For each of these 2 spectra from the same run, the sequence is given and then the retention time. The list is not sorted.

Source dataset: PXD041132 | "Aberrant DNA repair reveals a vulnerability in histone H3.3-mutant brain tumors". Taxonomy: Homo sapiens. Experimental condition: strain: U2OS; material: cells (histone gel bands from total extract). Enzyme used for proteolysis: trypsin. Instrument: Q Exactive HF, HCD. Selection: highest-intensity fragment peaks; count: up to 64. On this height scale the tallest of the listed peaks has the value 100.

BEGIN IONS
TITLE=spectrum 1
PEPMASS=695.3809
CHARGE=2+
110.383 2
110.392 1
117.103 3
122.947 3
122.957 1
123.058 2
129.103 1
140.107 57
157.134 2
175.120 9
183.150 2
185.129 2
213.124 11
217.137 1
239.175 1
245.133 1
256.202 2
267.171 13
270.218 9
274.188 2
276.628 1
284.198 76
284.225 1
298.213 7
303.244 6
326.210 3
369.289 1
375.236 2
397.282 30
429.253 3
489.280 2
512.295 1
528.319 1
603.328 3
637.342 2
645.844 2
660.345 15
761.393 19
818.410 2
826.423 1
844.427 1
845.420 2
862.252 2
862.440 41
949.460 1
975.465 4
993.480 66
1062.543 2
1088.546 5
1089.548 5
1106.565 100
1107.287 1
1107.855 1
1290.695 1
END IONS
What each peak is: 175.120: y(1) | 217.137: int(LM-CO) | 245.133: int(LM) | 256.202: a(2) | 267.171: b(2)-NH3 | 270.218: int(K[Propionyl]L-CO) | 274.188: y(2) | 284.198: b(2) | 298.213: int(K[Propionyl]L) | 369.289: a(3) | 375.236: y(3) | 397.282: b(3) | 429.253: int(K[Propionyl]LM) | 489.280: y(4) | 528.319: b(4) | 603.328: y(5) | 645.844: y(11)^2+ | 660.345: y(6) | 761.393: y(7) | 844.427: y(8)-H2O | 845.420: y(8)-NH3 | 862.440: y(8) | 975.465: y(9)-H2O | 993.480: y(9) | 1088.546: y(10)-H2O | 1089.548: y(10)-NH3 | 1106.565: y(10) | 1290.695: y(11)
Putative peptide: VK[Propionyl]LMTTGNNTVR [0.90]
RT: 43.3 min

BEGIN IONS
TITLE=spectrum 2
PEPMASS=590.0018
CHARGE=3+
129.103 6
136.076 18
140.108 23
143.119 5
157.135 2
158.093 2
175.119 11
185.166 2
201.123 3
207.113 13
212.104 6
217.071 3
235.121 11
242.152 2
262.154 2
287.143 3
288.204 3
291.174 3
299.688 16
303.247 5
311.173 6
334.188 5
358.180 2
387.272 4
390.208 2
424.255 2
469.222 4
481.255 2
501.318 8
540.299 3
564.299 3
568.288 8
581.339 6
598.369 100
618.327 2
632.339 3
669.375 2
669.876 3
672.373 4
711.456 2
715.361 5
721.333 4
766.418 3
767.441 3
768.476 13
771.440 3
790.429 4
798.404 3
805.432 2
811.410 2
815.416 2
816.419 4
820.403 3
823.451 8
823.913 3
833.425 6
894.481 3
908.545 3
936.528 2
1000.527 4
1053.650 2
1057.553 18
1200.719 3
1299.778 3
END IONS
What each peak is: 136.076: Y immonium | 158.093: y(1)-NH3 | 175.119: y(1) | 207.113: a(2) | 212.104: int(PN) | 235.121: int(PH) | 242.152: int(K[Propionyl]G) | 288.204: y(2) | 291.174: y(5)-NH3^2+ | 299.688: y(5)^2+ | 311.173: int(PNV) | 334.188: int(PHV) | 358.180: b(6)^2+ | 387.272: y(3) | 424.255: int(IPNV) | 469.222: b(4) | 481.255: int(PHVF) | 501.318: y(4) | 540.299: a(5) | 568.288: b(5) | 581.339: y(5)-NH3 | 598.369: y(5) | 711.456: y(6) | 715.361: b(6) | 767.441: y(13)^2+ | 768.476: y(7) | 798.404: b(7)-H2O | 816.419: b(7) | 1000.527: b(8) | 1053.650: y(9) | 1057.553: b(9) | 1200.719: y(10) | 1299.778: y(11)
Putative peptide: AYPHVFTK[Propionyl]GIPNVLR [0.90]
RT: 59.2 min